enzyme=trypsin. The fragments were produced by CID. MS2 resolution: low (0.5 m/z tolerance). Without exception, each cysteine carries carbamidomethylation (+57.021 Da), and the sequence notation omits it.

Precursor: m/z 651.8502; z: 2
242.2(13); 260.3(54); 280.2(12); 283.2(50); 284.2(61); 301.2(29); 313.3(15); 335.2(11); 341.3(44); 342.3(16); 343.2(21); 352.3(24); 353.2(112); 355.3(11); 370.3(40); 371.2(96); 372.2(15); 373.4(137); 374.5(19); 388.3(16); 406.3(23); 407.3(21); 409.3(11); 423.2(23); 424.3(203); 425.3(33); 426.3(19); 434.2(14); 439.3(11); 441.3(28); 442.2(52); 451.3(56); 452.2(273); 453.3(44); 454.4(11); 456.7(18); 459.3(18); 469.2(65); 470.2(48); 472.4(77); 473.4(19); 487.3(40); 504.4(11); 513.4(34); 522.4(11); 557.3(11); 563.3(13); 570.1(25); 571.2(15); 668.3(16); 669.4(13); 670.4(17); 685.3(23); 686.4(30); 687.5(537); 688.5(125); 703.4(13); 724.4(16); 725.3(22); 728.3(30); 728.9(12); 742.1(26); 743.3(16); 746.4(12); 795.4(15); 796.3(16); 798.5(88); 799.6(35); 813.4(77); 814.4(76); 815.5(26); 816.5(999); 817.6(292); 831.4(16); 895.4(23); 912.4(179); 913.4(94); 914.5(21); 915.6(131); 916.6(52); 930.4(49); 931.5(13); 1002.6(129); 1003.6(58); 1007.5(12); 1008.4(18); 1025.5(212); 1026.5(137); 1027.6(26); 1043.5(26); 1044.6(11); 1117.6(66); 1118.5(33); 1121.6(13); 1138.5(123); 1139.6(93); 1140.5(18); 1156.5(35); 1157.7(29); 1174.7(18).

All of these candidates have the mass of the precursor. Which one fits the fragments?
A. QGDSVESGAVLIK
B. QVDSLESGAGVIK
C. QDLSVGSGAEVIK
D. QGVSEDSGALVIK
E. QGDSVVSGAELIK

A, namely QGDSVESGAVLIK.

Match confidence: 0.99
Annotation: y2 +IK = 260.3; y3 +L = 373.4; y4 +V = 472.4; y7 +SGA = 687.5; y8 +E = 816.5; y9 +V = 915.6; y10 +S = 1002.6; y11 +D = 1117.6; b3 +QGD = 301.2; b5 +SV = 487.3; b10 = 930.4; b11 +L = 1043.5; b12 +I = 1156.5; y8-18 = 798.5; b3-18 = 283.2; b3-17 = 284.2; b4-17 = 371.2; b5-18 = 469.2; b7-18 = 685.3; b9-18 = 813.4; b10-18 = 912.4; b11-18 = 1025.5; b12-18 = 1138.5; b4-17 M+1 = 372.2; y3 M+1 = 374.5; y4 M+1 = 473.4; y7 M+1 = 688.5; y8 M+1 = 817.6; y9 M+1 = 916.6; b10 M+1 = 931.5; y10 M+1 = 1003.6; b11 M+1 = 1044.6; y11 M+1 = 1118.5